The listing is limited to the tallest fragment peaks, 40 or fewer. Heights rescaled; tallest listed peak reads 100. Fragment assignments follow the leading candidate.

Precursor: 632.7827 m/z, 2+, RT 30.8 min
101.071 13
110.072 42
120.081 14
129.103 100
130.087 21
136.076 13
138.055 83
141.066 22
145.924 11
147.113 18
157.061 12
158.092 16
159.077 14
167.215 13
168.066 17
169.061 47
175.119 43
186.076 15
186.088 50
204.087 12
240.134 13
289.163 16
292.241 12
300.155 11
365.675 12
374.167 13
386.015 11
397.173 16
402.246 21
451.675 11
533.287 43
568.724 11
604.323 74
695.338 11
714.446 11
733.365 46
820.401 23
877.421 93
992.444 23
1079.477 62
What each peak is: 175.12 -> y1, 289.16 -> y2, 402.25 -> y3, 533.29 -> y4, 604.32 -> y5, 733.37 -> y6, 820.40 -> y7, 877.42 -> y8, 992.44 -> y9, 1079.48 -> y10, 186.09 -> b2, 169.06 -> b2-NH3, 158.09 -> a2
Potential peptides:
  ANSDGSEAMLNR | 99%
Molecular formula: C48H81N17O21S
Theoretical neutral mass: 1263.5514 Da
Precursor mass error: -0.4 ppm
Backbone bonds with an ion: 10 of 11
Source protein: CCR4-NOT transcription complex subunit 6-like (CNOT6L, Q96LI5)
Location: 308-319
Order not fixed by the main ion series: A1-N2

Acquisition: Organism of origin: Homo sapiens. Recorded for this sample: material: bladder tissue; method: LC-MS/MS, Q Exactive HF. Ion dissociation was performed by HCD.